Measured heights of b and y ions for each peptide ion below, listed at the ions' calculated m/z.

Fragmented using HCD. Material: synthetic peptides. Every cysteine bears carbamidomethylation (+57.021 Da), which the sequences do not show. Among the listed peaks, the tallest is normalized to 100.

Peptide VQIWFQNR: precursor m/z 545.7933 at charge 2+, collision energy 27
```text
m/z 175.119: 2 <y1>
m/z 228.134: 76 <b2>
m/z 289.162: 3 <y2>
m/z 341.218: 14 <b3>
m/z 375.688: 3 <y5^2+>
m/z 417.220: 8 <y3>
m/z 432.230: 4 <y6^2+>
m/z 496.259: 3 <y7^2+>
m/z 527.298: 3 <b4>
m/z 564.289: 28 <y4>
m/z 750.368: 70 <y5>
m/z 863.452: 100 <y6>
m/z 991.511: 3 <y7>
```

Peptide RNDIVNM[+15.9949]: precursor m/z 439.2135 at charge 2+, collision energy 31
```text
m/z 166.053: 37 <y1>
m/z 250.135: 1 <b4^2+>
m/z 271.151: 3 <b2>
m/z 280.096: 27 <y2>
m/z 299.669: 2 <b5^2+>
m/z 379.165: 1 <y3>
m/z 386.178: 91 <b3>
m/z 499.262: 100 <b4>
m/z 598.331: 61 <b5>
m/z 712.374: 32 <b6>
```

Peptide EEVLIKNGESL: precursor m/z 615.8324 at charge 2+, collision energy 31
```text
m/z 132.102: 30 <y1>
m/z 219.134: 48 <y2>
m/z 259.092: 91 <b2>
m/z 358.161: 42 <b3>
m/z 471.245: 17 <b4>
m/z 519.241: 7 <y5>
m/z 584.329: 5 <b5>
m/z 647.336: 100 <y6>
m/z 760.420: 81 <y7>
m/z 826.467: 3 <b7>
m/z 873.504: 60 <y8>
m/z 972.572: 27 <y9>
m/z 1012.531: 5 <b9>
```

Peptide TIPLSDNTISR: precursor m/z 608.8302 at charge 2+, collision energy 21
```text
m/z 215.139: 5 <b2>
m/z 501.764: 100 <y9^2+>
m/z 792.385: 2 <y7>
m/z 1002.521: 10 <y9>
```

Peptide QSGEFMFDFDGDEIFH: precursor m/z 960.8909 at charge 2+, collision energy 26
```text
m/z 156.077: 60 <y1>
m/z 216.098: 21 <b2>
m/z 303.145: 42 <y2>
m/z 402.162: 29 <b4>
m/z 545.272: 14 <y4>
m/z 549.230: 13 <b5>
m/z 680.271: 12 <b6>
m/z 717.320: 44 <y6>
m/z 827.339: 11 <b7>
m/z 832.347: 48 <y7>
m/z 979.416: 60 <y8>
m/z 1094.443: 74 <y9>
m/z 1241.511: 100 <y10>
m/z 1372.551: 53 <y11>
m/z 1519.620: 25 <y12>
m/z 1705.684: 16 <y14>
```

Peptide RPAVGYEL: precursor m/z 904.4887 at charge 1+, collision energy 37
```text
m/z 254.161: 47 <b2>
m/z 261.145: 13 <y2>
m/z 325.198: 31 <b3>
m/z 424.267: 14 <b4>
m/z 644.352: 15 <b6>
m/z 748.388: 19 <y7>
m/z 773.394: 100 <b7>
```